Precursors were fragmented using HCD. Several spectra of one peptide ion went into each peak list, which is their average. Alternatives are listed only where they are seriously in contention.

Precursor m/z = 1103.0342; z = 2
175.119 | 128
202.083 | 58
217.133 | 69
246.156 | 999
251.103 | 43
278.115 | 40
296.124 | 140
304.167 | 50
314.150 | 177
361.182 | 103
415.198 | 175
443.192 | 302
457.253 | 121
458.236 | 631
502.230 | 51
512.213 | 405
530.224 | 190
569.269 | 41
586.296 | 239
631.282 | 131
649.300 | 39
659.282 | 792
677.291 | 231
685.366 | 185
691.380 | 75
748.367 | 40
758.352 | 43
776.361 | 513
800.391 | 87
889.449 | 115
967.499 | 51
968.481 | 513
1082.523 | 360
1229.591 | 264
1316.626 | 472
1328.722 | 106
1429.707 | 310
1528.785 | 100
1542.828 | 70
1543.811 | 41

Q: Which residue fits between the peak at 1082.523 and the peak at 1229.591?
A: The interval measures 147.068 and matches phenylalanine (F), residue mass 147.068.

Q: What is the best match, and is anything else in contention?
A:
* Q[Gln->pyro-Glu]SPFSFVLSFNPADVQPN[Deamidated]AR (firm)

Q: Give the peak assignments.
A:
mz,ion
175.12,y1
246.16,y2
361.18,y3
458.24,y4
586.30,y5
685.37,y6
800.39,y7
968.48,y9
1082.52,y10
1229.59,y11
1316.63,y12
1429.71,y13
1528.79,y14
296.12,b3
443.19,b4
530.22,b5
677.29,b6
776.36,b7
889.45,b8
569.27,y5-17
278.12,b3-18
512.21,b5-18
659.28,b6-18
758.35,b7-18
415.20,a4
502.23,a5
649.30,a6
748.37,a7
691.38,int. PFSFVL

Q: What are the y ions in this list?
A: y1, y2, y3, y4, y5, y6, y7, y9, y10, y11, y12, y13 and y14.